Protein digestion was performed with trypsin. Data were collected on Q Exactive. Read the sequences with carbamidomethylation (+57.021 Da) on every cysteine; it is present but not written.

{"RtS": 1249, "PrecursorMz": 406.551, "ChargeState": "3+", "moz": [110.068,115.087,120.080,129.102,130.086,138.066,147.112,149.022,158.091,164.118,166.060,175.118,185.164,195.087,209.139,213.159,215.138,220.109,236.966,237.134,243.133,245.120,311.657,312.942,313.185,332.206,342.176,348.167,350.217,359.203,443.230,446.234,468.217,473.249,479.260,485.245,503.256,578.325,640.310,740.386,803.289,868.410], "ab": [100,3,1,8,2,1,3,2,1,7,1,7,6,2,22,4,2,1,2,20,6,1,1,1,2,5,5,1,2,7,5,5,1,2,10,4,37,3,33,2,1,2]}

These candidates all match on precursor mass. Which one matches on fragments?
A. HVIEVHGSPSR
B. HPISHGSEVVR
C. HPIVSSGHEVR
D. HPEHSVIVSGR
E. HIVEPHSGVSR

A - HVIEVHGSPSR. The counts of b and y ions that match are 9 for A, 1 for B, 1 for C, 1 for D and 4 for E.

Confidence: 99%
Interpreted peaks: y1-NH3 = 158.091, y1 = 175.118, internal-VI-CO = 185.164, internal-HG = 195.087, a2 = 209.139, internal-VI = 213.159, internal-IE-CO = 215.138, b2 = 237.134, internal-IE = 243.133, y2-NH3 = 245.120, y6-H2O 2+ = 311.657, b3-H2O = 332.206, y3-NH3 = 342.176, b3 = 350.217, y3 = 359.203, y4 = 446.234, b4 = 479.260, y5-H2O = 485.245, y5 = 503.256, b5 = 578.325, y6 = 640.310